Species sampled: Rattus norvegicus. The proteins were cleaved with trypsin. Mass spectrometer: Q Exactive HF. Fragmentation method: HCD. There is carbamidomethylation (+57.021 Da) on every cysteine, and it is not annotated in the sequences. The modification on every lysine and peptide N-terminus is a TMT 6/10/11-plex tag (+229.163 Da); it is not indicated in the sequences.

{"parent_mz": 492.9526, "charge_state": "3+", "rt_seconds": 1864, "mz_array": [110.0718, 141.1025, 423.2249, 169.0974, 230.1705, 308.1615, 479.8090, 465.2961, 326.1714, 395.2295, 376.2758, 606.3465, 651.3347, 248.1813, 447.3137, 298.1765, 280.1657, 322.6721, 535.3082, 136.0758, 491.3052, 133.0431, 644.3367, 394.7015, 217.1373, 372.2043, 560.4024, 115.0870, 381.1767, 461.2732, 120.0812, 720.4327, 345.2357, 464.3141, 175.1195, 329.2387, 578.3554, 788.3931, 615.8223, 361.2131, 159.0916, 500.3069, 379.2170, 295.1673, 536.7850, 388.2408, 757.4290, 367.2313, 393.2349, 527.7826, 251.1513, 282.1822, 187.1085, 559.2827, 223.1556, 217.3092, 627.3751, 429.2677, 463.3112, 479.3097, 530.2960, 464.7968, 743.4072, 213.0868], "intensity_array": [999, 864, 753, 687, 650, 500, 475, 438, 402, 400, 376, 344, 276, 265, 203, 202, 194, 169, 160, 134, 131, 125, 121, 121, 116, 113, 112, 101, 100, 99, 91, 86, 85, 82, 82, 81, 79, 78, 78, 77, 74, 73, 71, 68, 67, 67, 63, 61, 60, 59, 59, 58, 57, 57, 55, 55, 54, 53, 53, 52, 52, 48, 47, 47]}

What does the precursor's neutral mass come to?
Mass (neutral) 1475.836 Da, computed as (m/z − 1.00728) × 3.

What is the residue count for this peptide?
It contains 8 residues.

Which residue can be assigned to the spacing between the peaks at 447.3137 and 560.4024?
Measured gap 113.0887 versus residue mass 113.0841: a match to leucine or isoleucine (L/I).

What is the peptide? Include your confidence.
1. HYNICLAK	very high

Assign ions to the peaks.
110.0718 (Imm-H); 133.0431 (Imm-C(cam)); 136.0758 (Imm-Y); 230.1705 (intact tag); 322.6721 (b(3)^2); 367.2313 (b(1)); 376.2758 (y(1)); 379.2170 (b(4)^2); 447.3137 (y(2)); 530.2960 (b(2)); 560.4024 (y(3)); 644.3367 (b(3)); 720.4327 (y(4)); 757.4290 (b(4))

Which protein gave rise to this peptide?
F-box/WD repeat-containing protein 5 (Fbxw5, Q4KLI9), residues 502 to 509.